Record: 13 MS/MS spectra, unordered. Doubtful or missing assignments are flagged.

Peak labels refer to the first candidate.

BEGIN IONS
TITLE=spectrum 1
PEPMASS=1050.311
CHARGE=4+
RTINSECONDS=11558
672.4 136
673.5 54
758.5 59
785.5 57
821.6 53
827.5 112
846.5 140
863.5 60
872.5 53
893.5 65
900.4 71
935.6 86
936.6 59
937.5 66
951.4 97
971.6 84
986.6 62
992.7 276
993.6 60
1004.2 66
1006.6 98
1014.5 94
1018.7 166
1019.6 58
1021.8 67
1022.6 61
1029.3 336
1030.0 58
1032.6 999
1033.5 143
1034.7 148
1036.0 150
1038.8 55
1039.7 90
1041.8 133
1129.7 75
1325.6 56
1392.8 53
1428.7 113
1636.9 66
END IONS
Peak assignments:
821.6 y6
1029.3 y15 2+
1428.7 y20 2+
1018.7 b8
971.6 b14 2+
1006.6 y8-NH3
1019.6 b8 isotope
What it could be:
#1 [+229.1629]-M[+15.9949]AGAVPVFIPLRSK[+229.1629]PTDGMK[+229.1629]WTSSDWTFDPR with an M+1 precursor: 0.65
#2 [+229.1629]-GTNIQENEYVK[+229.1629]M[+15.9949]GAYHTIELEPNRQFTLAK[+229.1629]: 0.10
#3 another sequence or form: 0.25
The evidence is split between these peptides.
Measured neutral mass: 4197.215 Da (M+1 peak)

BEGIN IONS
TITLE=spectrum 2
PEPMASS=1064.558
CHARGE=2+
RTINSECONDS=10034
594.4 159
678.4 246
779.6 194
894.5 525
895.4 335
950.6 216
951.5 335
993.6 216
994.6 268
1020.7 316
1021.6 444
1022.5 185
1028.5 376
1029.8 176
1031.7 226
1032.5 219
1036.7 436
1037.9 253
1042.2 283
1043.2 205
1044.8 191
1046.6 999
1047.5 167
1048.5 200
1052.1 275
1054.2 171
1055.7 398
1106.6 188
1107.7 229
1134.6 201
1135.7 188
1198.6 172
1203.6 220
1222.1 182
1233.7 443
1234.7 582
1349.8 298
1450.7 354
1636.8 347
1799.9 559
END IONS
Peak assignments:
594.4 y5
1022.5 y9
1234.7 y11 +VI
1349.8 y12 +D
1450.7 y13 +T
1636.8 y14 +W
1799.9 y15 +Y
678.4 b3 +[+229.1629]-VYW
779.6 b4 +T
894.5 b5 +D
993.6 b6 +V
1106.6 b7 +I
1203.6 b8-H2O
1055.7 parent-H2O 2+
895.4 b5 isotope
What it could be:
#1 [+229.1629]-VYWTDVIN[+0.9840]EAIFSANR: 0.40
#2 [+229.1629]-VYWTDVINEAIFSANR with an M+1 precursor: 0.40
#3 [+229.1629]-VYWTDVINEAIFSAN[+0.9840]R: 0.05
Either deamidation, or the instrument picked a heavier isotope.
From protein: Low-density lipoprotein receptor (Ldlr, P35951)
Measured neutral mass: 2127.101 Da

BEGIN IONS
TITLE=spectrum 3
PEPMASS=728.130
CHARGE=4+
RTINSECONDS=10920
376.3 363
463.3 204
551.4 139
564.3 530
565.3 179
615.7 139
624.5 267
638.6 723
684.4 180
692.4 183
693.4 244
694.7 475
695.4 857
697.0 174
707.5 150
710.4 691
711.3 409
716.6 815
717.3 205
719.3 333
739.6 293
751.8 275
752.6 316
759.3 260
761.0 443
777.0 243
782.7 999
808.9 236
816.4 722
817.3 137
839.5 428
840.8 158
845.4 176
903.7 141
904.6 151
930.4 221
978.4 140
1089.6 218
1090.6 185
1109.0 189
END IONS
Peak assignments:
376.3 y1 +K[+229.1629]
463.3 y2 +S
564.3 y3 +T
693.4 y4 +E
551.4 y7 2+ +M[+15.9949]NF
697.0 y9 2+ +YQ
761.0 y11 2+ +AG
903.7 b7
1089.6 b9 +EG
695.4 b11 2+ +WL
759.3 b13 2+ +AG
840.8 b14 2+ +Y
904.6 b15 2+ +Q
978.4 b16 2+ +M[+15.9949]
1109.0 b18 2+ +NF
751.8 y11-H2O 2+
565.3 y3 isotope
1090.6 b9 isotope
What it could be:
#1 [+229.1629]-GALVLGYEGWLAGYQM[+15.9949]NFETSK[+229.1629] with an M+1 precursor: 0.99
Modified residues: a TMT 6/10/11-plex tag on the N-terminus, oxidation on M16 and a TMT 6/10/11-plex tag on K22
Cleavages seen: 11 of 21
From protein: Non-selective voltage-gated ion channel VDAC1 (Vdac1, Q60932)
Measured neutral mass: 2908.491 Da (M+1 peak)
Order not fixed by the main ion series: G1-Y7, E8-G9, W10-L11, A12-G13, N17-F18

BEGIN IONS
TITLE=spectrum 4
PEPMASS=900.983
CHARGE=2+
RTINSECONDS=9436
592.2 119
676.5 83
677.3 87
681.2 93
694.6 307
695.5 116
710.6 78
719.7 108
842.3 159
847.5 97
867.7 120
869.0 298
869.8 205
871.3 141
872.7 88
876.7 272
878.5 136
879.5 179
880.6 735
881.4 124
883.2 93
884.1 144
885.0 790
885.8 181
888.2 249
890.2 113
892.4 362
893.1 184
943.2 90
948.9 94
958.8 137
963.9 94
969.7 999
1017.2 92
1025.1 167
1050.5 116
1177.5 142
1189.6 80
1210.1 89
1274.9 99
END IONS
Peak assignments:
710.6 y6
880.6 b6
1177.5 b9 +LPS
892.4 parent-NH3 2+
What it could be:
#1 [+229.1629]-FTSSDLLPSGMFLR with an M+1 precursor: 0.35
#2 [+229.1629]-HSRGAGGDRGFGLQR with an M+1 precursor: 0.20
#3 another sequence or form: 0.45
The evidence is split between these peptides.
Measured neutral mass: 1799.951 Da (M+1 peak)

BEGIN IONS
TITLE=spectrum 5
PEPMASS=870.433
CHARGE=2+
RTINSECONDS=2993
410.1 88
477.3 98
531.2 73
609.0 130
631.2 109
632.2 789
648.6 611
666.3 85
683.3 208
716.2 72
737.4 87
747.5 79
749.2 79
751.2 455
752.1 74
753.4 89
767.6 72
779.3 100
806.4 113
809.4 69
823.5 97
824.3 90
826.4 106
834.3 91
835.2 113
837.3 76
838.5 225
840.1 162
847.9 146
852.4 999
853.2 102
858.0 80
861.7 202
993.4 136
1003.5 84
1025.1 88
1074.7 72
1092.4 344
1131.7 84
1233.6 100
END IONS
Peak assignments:
648.6 y4
747.5 y5 +V
1003.5 y7 +QQ
1131.7 y8 +Q
410.1 b3 +MYD
993.4 b8
1092.4 b9 +V
1233.6 b11-NH3
837.3 a7
861.7 parent-H2O 2+
What it could be:
#1 MYDAQQQQVGTNK[+229.1629]: 0.65
#2 another sequence or form: 0.35
Measured neutral mass: 1738.851 Da

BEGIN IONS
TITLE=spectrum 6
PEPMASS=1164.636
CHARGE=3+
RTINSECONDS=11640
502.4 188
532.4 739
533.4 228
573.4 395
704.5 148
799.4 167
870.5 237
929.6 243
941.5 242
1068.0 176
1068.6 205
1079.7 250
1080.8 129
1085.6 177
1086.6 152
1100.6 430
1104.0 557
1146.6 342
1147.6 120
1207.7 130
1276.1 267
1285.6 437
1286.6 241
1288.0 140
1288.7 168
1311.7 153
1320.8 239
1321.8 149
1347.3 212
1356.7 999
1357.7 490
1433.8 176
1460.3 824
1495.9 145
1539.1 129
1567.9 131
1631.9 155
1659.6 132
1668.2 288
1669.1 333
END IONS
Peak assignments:
532.4 y2 +K[+229.1629]R
704.5 y4 +GD
1079.7 y7 +YLV
1207.7 y8 +Q
1320.8 y9 +L
1433.8 y10 +L
1104.0 y17 2+
1276.1 y21 2+
1311.7 y22 2+ +A
1347.3 y23 2+ +A
1460.3 y25 2+ +PE
1495.9 y26 2+ +A
1567.9 y28 2+ +GS
502.4 b4
573.4 b5 +A
799.4 b7 +PE
870.5 b8 +A
941.5 b9 +A
1085.6 b11 +GS
1285.6 b13 +AE
1356.7 b14 +A
1288.7 b24 2+
1659.6 b29 2+
1068.6 y16 2+ or b11-NH3
533.4 y2 isotope
1080.8 y7 isotope
1286.6 b13 isotope
1321.8 y9 isotope
1357.7 b14 isotope
What it could be:
#1 [+229.1629]-AGGSAPEAAGSAEAPLQ[+0.9840]YSLLLQYLVGDK[+229.1629]R: 0.75
#2 another sequence or form: 0.25
Measured neutral mass: 3490.886 Da

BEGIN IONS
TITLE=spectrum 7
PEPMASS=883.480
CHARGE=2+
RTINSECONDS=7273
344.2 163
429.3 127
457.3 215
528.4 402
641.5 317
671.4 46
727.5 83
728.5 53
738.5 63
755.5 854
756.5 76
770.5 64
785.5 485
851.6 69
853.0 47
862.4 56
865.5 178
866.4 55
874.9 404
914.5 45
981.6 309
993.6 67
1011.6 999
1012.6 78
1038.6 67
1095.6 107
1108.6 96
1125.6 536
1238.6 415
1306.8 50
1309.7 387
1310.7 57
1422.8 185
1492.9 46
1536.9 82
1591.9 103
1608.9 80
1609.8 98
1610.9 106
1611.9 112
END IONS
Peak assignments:
671.4 y5
728.5 y6 +G
785.5 y7 +G
914.5 y8 +E
1011.6 y9 +P
1125.6 y10 +N
1238.6 y11 +L
1309.7 y12 +A
1422.8 y13 +L
344.2 b1 +[+229.1629]-N
457.3 b2 +L
528.4 b3 +A
641.5 b4 +L
755.5 b5 +N
981.6 b7 +PE
1038.6 b8 +G
1095.6 b9 +G
1306.8 b11 +PN
1492.9 b12 +W
1591.9 b13 +V
993.6 y9-H2O
1108.6 y10-NH3
738.5 b5-NH3
429.3 a2
727.5 a5
874.9 parent-H2O 2+
756.5 b5 isotope
1012.6 y9 isotope
1310.7 y12 isotope
What it could be:
#1 [+229.1629]-NLALNPEGGPNWVR: 0.99
Modified residues: a TMT 6/10/11-plex tag on the N-terminus
Cleavages seen: 12 of 13
From protein: Lysosomal acid glucosylceramidase (Gba1, P17439)
Measured neutral mass: 1764.945 Da
Order not fixed by the main ion series: P10-N11

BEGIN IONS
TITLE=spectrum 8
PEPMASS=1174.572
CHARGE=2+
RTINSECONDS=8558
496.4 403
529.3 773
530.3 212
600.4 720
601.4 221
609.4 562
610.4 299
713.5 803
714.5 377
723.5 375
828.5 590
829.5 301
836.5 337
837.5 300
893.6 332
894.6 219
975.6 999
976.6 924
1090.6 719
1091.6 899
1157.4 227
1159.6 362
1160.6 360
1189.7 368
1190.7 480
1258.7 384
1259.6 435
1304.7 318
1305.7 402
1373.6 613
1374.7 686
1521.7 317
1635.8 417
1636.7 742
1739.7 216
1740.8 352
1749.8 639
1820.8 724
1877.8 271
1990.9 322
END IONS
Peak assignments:
529.3 y5
600.4 y6 +A
713.5 y7 +I
828.5 y8 +D
975.6 y9 +F
1090.6 y10 +D
1189.7 y11 +V
1304.7 y12 +D
1739.7 y16
496.4 b2 +[+229.1629]-EH
609.4 b3 +I
723.5 b4 +N
836.5 b5 +L
893.6 b6 +G
1159.6 b8 +C[+47.9847]D
1258.7 b9 +V
1373.6 b10 +D
1635.8 b12 +FD
530.3 y5 isotope
601.4 y6 isotope
610.4 b3 isotope
714.5 y7 isotope
829.5 y8 isotope
894.6 b6 isotope
What it could be:
#1 [+229.1629]-EHINLGC[+47.9847]DVDFDIAGPSIR: 0.90
Modified residues: a TMT 6/10/11-plex tag on the N-terminus and trioxidation on C7
Cleavages seen: 13 of 18
From protein: Non-selective voltage-gated ion channel VDAC1 (Vdac1, Q60932)
Measured neutral mass: 2347.129 Da
Order not fixed by the main ion series: E1-H2, G15-R19

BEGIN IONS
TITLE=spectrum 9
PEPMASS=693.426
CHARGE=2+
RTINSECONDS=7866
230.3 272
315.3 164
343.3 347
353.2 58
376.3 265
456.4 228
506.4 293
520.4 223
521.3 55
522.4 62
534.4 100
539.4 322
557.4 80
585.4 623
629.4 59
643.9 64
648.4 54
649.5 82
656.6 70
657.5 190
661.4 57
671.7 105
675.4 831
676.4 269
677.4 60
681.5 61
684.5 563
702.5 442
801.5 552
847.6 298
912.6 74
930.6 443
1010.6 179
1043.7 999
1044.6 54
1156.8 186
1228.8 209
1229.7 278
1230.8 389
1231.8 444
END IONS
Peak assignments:
376.3 y1 +K[+229.1629]
539.4 y2 +Y
702.5 y3 +Y
801.5 y4 +V
930.6 y5 +E
1043.7 y6 +L
343.3 b1 +[+229.1629]-I
456.4 b2 +L
585.4 b3 +E
847.6 b5 +VY
1010.6 b6 +Y
912.6 y5-H2O
315.3 a1
557.4 a3
656.6 a4
1044.6 y6 isotope
What it could be:
#1 [+229.1629]-ILEVYYK[+229.1629]: 0.99
Modified residues: a TMT 6/10/11-plex tag on the N-terminus and a TMT 6/10/11-plex tag on K7
Cleavages seen: 6 of 6
From protein: Protein CEBPZOS (Cebpzos, Q8BTE5)
Measured neutral mass: 1384.837 Da
Order not fixed by the main ion series: none

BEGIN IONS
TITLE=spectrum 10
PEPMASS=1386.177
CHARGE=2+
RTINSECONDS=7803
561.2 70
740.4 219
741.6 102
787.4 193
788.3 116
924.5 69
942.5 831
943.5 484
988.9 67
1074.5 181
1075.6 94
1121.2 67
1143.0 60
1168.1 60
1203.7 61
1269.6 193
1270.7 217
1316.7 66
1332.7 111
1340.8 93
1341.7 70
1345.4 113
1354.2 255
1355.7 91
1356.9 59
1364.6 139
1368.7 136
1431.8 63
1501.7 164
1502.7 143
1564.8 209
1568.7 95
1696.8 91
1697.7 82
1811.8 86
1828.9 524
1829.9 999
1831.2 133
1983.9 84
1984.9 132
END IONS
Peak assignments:
561.2 y4
787.4 y6 +PE
1074.5 y9 +SAE
1203.7 y10 +E
1316.7 y11 +L
1501.7 y13 +AN
1828.9 y16 +PTE
740.4 b5
942.5 b7 +SD
1269.6 b10 +PTE
1340.8 b11 +A
1696.8 b14 +NLE
1983.9 b17 +SAE
1811.8 y16-NH3
924.5 b7-H2O
741.6 b5 isotope
788.3 y6 isotope
943.5 b7 isotope
1075.6 y9 isotope
1341.7 b11 isotope
1502.7 y13 isotope
1697.7 b14 isotope
What it could be:
#1 [+229.1629]-LGPQDSDPTEANLESAEPELC[+57.0215]IR with an M+1 precursor: 0.90
Modified residues: a TMT 6/10/11-plex tag on the N-terminus and carbamidomethylation on C21
Cleavages seen: 9 of 22
From protein: Inverted formin-2 (Inf2, Q0GNC1)
Measured neutral mass: 2770.339 Da (M+1 peak)
Order not fixed by the main ion series: L1-D5, S6-D7, P8-E10, S15-E17, P18-E19, L20-R23

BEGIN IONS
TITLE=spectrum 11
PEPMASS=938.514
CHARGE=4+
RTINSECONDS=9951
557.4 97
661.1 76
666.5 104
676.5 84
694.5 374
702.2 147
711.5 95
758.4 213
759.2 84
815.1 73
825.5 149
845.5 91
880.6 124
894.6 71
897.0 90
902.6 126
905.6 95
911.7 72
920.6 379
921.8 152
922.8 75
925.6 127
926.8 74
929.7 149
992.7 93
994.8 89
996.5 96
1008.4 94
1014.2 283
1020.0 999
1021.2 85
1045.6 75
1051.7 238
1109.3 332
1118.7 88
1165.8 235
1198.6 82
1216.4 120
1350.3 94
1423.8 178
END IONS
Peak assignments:
758.4 y7
845.5 y8 +S
1045.6 y10 +LS
702.2 y11 2+ +K[+229.1629]
815.1 y13 2+ +LI
880.6 y14 2+ +M
994.8 y16 2+ +DI
1051.7 y17 2+ +N
1109.3 y18 2+ +D
1165.8 y19 2+ +L
1216.4 y20 2+ +T
1350.3 y23 2+ +NGN[-17.0265]
1423.8 y24 2+ +F
1020.0 y26 3+ +PN
557.4 b3 +[+229.1629]-IIT
694.5 b4 +H
905.6 b6 +PN
661.1 b10 2+
711.5 b11 2+ +T
825.5 b13 2+ +LD
996.5 b16 2+ +NDI
1118.7 b18 2+ +ML
894.6 y23-H2O 3+
676.5 b4-H2O
666.5 a4
What it could be:
#1 [+229.1629]-IITHPNFNGN[-17.0265]TLDNDIMLIK[+229.1629]LSSPATLNSR: 0.35
#2 [+229.1629]-IITHPNFN[-17.0265]GNTLDNDIMLIK[+229.1629]LSSPATLNSR: 0.35
#3 [+229.1629]-IITHPN[-17.0265]FNGNTLDNDIMLIK[+229.1629]LSSPATLNSR: 0.05
#4 another sequence or form: 0.25
The peaks do not settle the modification site.
Measured neutral mass: 3750.027 Da

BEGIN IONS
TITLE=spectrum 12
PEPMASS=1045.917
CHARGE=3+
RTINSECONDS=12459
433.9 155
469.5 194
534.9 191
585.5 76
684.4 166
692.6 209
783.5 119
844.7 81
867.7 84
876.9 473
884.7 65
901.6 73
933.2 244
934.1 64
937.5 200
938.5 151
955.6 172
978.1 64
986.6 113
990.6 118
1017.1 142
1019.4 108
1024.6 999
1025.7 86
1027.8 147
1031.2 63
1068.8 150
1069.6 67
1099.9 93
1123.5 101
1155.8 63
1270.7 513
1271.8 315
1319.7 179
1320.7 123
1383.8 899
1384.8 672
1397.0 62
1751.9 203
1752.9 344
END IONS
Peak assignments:
937.5 y8
469.5 y8 2+
1383.8 y12
1751.9 y16
933.2 y17 2+ +I
990.6 y18 2+ +D
1397.0 y26 2+
585.5 b3 +[+229.1629]-LLE
684.4 b4 +V
783.5 b5 +V
884.7 b6 +T
955.6 b7 +A
1068.8 b8 +I
534.9 b8 2+
1155.8 b9 +S
1270.7 b10 +D
1099.9 b19 2+
692.6 y12 2+ or b11 2+
867.7 b15-H2O 2+ or y16-H2O 2+
876.9 b15 2+ or y16 2+
938.5 y8 isotope
1069.6 b8 isotope
1271.8 b10 isotope
1384.8 y12 isotope
What it could be:
#1 [+229.1629]-LLEVVTAISDIPTGIPVHLELASM[+15.9949]TNR with an M+1 precursor: 0.65
#2 [+229.1629]-LLEVVTAISDIPTGIPVHLELASM[+15.9949]TN[+0.9840]R: 0.20
Either deamidation, or the instrument picked a heavier isotope.
From protein: ADP-dependent glucokinase (Adpgk, Q8VDL4)
Measured neutral mass: 3134.729 Da (M+1 peak)

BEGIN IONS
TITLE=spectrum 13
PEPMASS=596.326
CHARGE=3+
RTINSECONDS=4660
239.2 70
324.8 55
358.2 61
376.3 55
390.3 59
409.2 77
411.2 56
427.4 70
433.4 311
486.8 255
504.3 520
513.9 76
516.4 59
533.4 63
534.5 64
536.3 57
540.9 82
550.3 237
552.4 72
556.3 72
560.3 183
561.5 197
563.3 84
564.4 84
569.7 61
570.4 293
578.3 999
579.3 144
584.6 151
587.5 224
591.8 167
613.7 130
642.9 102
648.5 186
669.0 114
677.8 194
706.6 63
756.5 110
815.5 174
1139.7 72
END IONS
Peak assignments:
376.3 y1 +K[+229.1629]
433.4 y2 +G
561.5 y3 +Q
648.5 y4 +S
324.8 y4 2+
486.8 y7 2+ +PNI
815.5 b7
513.9 b9 2+ +PN
1139.7 b10 +I
570.4 b10 2+
613.7 b11 2+ +S
677.8 b12 2+ +Q
706.6 b13 2+ +G
669.0 b12-H2O 2+
What it could be:
#1 TLHSTFQPNISQGK[+229.1629]: 0.90
Modified residues: a TMT 6/10/11-plex tag on K14
Cleavages seen: 6 of 13
From protein: Myoferlin (Myof, Q69ZN7)
Measured neutral mass: 1785.956 Da
Order not fixed by the main ion series: T1-Q7, P8-N9

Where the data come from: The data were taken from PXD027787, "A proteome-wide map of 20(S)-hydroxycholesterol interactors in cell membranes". Source species: Mus musculus. Biotinylated probe pulldowns from NIH3T3 cell lysates; on-bead reduction, alkylation and trypsin digestion; C18 stage-tip desalting; TMT6/TMT10 labelling or label-free; Orbitrap Eclipse with real-time search and Q Exactive HF. Experimental condition: strain: NIH3T3; material: cell lysate; extract: biotinylated 20(S)-hydroxycholesterol probe pulldown; method: TMT6plex labelling, real-time search. enzyme=trypsin. Tandem mass spectra were obtained by CID. Fragment masses are of low resolution, good to about 0.5 m/z.